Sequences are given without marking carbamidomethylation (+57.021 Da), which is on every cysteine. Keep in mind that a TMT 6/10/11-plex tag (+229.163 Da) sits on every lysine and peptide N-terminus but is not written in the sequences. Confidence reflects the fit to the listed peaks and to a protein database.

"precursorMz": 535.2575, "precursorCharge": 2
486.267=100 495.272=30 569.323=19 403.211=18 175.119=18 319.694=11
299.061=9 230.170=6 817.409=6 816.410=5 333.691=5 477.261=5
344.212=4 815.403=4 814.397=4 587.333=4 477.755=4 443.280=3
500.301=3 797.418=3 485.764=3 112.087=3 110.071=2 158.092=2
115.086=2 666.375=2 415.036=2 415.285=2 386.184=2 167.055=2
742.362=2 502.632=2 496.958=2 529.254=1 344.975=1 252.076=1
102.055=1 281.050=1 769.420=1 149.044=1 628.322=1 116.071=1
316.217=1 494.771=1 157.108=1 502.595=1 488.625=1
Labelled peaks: 112.087: immonium R-17; 157.108: y1-18; 158.092: y1-17; 175.119: y1; 230.170: tag ion; 316.217: a1; 344.212: b1; 386.184: y3-17; 403.211: y3; 415.285: a2; 443.280: b2; 486.267: p-98(2+); 500.301: b3; 529.254: y5-98; 569.323: b4-98; 628.322: y6-98; 666.375: b5-98; 797.418: b6-98
Sequence: NVGS[+79.9663]PMR
ID confidence: confident, 99%
Other possibilities: none
Formula: C38[13C]4H74N12[15N]O15PS
Share of listed intensity explained: 63%
Bond coverage: 5 of 6
Protein match: Myoneurin (mynn, Q7ZVR6)
Precursor neutral mass: 1068.500 Da

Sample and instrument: Taxonomy: Danio rerio. Experimental condition: material: liver; extract: IMAC phosphopeptide enrichment; tmt mix: wild type and elovl6 knockout livers. The sample was digested using trypsin. Instrument = Q Exactive Plus; fragmentation = HCD.